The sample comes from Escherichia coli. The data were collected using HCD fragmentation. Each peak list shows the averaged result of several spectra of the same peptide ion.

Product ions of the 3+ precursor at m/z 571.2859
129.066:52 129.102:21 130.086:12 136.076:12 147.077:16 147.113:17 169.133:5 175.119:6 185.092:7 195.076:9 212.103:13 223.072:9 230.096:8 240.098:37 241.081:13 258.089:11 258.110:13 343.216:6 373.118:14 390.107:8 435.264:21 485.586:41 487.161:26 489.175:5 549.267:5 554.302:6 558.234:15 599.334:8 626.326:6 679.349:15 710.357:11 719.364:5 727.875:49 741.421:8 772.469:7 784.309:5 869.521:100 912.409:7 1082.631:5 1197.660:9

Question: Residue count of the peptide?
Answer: Length: 15 residues.

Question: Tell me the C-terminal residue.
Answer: Lysine (K)

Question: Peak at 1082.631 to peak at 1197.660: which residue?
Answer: Measured gap 115.029 versus residue mass 115.027: a match to aspartate (D).

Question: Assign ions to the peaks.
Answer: {"147.113": "y(1) +K", "772.469": "y(7)", "869.521": "y(8) +P", "435.264": "y(8) 2+", "1082.631": "y(10) +NV", "1197.660": "y(11) +D", "599.334": "y(11) 2+", "679.349": "y(12) 2+ +C(+57.02)", "727.875": "y(13) 2+ +P", "485.586": "y(13) 3+", "258.110": "b(2) +EQ", "129.102": "y(1)-H2O", "130.086": "y(1)-NH3", "719.364": "y(13)-NH3 2+", "240.098": "b(2)-H2O", "241.081": "b(2)-NH3", "230.096": "int PC(+57.02)-CO", "258.089": "int PC(+57.02)", "373.118": "int PC(+57.02)D", "390.107": "int C(+57.02)DN", "487.161": "int PC(+57.02)DN", "489.175": "int C(+57.02)DNV"}

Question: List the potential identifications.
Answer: EQPC(+57.02)DNVPATRPTVK (99%)